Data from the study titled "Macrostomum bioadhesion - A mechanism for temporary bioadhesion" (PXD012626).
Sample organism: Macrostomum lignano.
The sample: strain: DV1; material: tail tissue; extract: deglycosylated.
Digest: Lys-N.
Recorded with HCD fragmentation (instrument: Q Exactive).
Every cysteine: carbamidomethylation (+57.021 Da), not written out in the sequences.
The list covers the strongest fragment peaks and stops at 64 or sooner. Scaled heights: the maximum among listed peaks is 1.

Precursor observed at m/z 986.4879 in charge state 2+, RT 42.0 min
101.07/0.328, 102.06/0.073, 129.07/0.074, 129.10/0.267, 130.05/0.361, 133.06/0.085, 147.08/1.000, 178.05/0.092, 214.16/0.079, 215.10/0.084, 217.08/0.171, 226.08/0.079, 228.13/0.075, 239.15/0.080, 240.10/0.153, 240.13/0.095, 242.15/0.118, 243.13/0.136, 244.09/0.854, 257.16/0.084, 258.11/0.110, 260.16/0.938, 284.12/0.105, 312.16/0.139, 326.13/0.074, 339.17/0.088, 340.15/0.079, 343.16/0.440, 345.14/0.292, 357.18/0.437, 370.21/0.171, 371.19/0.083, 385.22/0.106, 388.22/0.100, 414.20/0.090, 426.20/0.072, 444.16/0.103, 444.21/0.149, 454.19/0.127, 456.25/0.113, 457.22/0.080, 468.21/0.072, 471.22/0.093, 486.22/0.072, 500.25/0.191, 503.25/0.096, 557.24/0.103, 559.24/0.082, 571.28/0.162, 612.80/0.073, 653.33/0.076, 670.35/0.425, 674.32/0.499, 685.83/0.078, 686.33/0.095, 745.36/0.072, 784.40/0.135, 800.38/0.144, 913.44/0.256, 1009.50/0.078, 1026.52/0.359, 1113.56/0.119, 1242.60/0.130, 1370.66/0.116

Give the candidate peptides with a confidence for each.
- KQQDAVNELSEQVDQLQ (very strong, 99%)

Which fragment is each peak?
immonium Q 101.07 | immonium E 102.06 | y1-H2O 129.07 | y1-NH3 130.05 | y1 147.08 | int(VD) 215.10 | int(SE) 217.08 | int(QV) 228.13 | b2-H2O 239.15 | int(EQ-H2O) 240.10 | b2-NH3 240.13 | y2-H2O 242.15 | y2-NH3 243.13 | int(QD) 244.09 | b2 257.16 | int(EQ) 258.11 | y2 260.16 | int(NEL-H2O) 339.17 | int(VNE) 343.16 | int(SEQ) 345.14 | int(NEL) 357.18 | y3-H2O 370.21 | y3-NH3 371.19 | b3 385.22 | y3 388.22 | int(QDAV) 414.20 | int(NELS) 444.21 | int(VNEL) 456.25 | b8 2+ 457.22 | int(QVDQ) 471.22 | y4-NH3 486.22 | b4 500.25 | y4 503.25 | b5 571.28 | b11-H2O 2+ 612.80 | b6-NH3 653.33 | b6 670.35 | b12 2+ 685.83 | b12 2+ isotope 686.33 | b7 784.40 | b8 913.44 | b9-NH3 1009.50 | b9 1026.52 | b10 1113.56 | b11 1242.60 | b12 1370.66